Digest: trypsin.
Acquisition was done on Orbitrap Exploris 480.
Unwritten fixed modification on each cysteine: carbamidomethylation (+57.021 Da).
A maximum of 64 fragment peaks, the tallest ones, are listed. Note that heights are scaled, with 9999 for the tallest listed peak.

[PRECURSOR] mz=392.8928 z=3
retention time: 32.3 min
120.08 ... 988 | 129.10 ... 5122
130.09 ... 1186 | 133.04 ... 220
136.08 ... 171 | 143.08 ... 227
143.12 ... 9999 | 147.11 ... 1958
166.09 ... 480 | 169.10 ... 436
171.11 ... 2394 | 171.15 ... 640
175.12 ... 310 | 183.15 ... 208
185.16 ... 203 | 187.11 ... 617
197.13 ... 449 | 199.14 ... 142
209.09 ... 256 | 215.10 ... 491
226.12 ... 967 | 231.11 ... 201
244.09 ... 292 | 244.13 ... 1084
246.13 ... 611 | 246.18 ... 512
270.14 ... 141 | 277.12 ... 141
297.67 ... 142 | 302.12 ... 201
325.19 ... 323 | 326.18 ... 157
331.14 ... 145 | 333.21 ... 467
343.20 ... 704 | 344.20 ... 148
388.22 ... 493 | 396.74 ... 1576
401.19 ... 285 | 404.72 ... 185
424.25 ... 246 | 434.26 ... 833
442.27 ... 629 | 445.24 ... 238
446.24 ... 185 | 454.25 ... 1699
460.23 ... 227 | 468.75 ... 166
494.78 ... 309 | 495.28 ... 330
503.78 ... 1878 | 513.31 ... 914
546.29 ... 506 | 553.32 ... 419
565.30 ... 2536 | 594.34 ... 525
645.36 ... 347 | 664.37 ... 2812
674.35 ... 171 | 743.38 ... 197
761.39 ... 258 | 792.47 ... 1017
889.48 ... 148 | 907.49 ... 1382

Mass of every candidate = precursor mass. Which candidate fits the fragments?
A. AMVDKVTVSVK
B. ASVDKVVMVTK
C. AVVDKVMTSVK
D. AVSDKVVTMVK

AVVDKVMTSVK, listed as C. Matched b and y ions by option: 4 for A, 2 for B, 13 for C and 5 for D.

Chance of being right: 0.99
Annotation: 129.10 = y_1-H2O, 130.09 = y_1-NH3, 143.12 = a_2, 147.11 = y_1, 169.10 = internal SV-H2O, 171.11 = b_2, 171.15 = internal VV-CO, 187.11 = internal SV, 199.14 = internal VV, 215.10 = internal VD, 244.13 = internal DK, 246.18 = y_2, 333.21 = y_3, 388.22 = y_7-NH3++, 396.74 = y_7++, 434.26 = y_4, 442.27 = internal VVDK, 445.24 = y_8-H2O++, 454.25 = y_8++, 494.78 = y_9-H2O++, 495.28 = y_9-H2O++ iso1, 503.78 = y_9++, 553.32 = y_10++, 565.30 = y_5, 664.37 = y_6, 792.47 = y_7, 889.48 = y_8-H2O, 907.49 = y_8